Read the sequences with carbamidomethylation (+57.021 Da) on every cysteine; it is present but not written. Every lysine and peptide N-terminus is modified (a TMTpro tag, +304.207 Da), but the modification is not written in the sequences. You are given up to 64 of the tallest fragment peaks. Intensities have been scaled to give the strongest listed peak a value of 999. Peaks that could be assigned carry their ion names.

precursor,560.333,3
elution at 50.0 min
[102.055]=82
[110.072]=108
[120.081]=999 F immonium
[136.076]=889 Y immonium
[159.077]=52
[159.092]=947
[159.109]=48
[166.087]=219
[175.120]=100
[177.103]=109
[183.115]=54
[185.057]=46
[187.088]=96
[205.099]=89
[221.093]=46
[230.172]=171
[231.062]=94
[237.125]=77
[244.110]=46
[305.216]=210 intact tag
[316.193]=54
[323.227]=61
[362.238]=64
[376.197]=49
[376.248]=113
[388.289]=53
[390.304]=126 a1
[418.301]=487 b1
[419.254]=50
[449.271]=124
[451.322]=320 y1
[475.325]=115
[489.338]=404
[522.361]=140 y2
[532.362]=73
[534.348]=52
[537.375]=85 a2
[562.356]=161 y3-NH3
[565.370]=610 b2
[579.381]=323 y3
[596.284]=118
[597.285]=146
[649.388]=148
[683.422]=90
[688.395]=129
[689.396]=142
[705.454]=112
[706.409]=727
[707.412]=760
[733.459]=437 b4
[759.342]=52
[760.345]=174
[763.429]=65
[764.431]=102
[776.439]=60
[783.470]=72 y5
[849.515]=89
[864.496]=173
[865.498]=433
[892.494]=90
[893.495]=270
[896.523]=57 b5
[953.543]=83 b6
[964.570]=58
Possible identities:
- LFPAYGFGAK: 0.99
Mods: only the fixed ones
Explained intensity: 40%
Bonds covered: 8 of 9
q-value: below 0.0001
Protein: Copine-9 (Cpne9, Q1RLL3)
Order not fixed by the main ion series: P3-A4

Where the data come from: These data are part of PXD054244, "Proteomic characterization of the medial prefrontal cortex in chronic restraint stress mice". Origin (species): Mus musculus. Sample details: material: medial prefrontal cortex. enzyme=trypsin. These spectra were measured on Orbitrap Fusion Lumos.